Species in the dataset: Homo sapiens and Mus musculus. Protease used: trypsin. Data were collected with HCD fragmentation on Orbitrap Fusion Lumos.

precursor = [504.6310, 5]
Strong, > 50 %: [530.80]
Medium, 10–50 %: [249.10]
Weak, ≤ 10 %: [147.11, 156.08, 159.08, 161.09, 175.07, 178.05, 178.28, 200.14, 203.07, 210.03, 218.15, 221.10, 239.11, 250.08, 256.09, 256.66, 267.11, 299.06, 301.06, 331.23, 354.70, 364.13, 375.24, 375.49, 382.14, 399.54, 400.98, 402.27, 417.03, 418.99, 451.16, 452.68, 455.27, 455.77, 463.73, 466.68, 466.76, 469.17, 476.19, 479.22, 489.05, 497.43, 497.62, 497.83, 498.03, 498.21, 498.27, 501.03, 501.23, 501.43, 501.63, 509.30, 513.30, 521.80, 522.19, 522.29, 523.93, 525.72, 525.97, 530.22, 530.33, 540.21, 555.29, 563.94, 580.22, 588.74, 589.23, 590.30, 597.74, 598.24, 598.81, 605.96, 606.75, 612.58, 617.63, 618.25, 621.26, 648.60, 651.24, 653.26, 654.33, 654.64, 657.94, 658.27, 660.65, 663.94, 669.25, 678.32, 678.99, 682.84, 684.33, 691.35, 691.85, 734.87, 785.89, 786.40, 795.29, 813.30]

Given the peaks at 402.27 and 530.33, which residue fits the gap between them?
A residue mass of 128.06, that of glutamine (Q), matches the observed gap of 128.06.

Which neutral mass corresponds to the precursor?
2518.119 Da, from (m/z − 1.00728) × 5.

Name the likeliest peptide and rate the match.
EHDSAEGSHTSGQSNGRDHQALAK (almost certain, 99%)

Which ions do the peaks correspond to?
147.11 y1
218.15 y2
331.23 y3
402.27 y4
530.33 y5
498.27 y9^2
555.29 y10^2
598.81 y11^2
399.54 y11^3
691.35 y13^2
734.87 y14^2
523.93 y15^3
617.63 y18^3
660.65 y19^3
684.33 y20^3
267.11 b2
382.14 b3
469.17 b4
540.21 b5
669.25 b6
813.30 b8
618.25 b18^3
663.94 b19^3
200.14 y2-18
513.30 y5-17
590.30 y11-17^2
654.33 y12-17^2
682.84 y13-17^2
249.10 b2-18
364.13 b3-18
451.16 b4-18
522.19 b5-18
651.24 b6-18
795.29 b8-18
466.68 b9-18^2
589.23 b12-18^2
653.26 b13-18^2
239.11 a2
501.03 prec-18^5
501.23 prec-17^5
501.43 prec-17^5 13C
501.63 prec-17^5 13C2
691.85 y13^2 13C

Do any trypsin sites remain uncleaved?
The chain stayed uncut after R17, which makes 1.

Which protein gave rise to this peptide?
Protein argonaute-2 (AGO2, Q9UKV8, Homo sapiens), residues 821 to 844 (other genes whose proteins hold it: 1).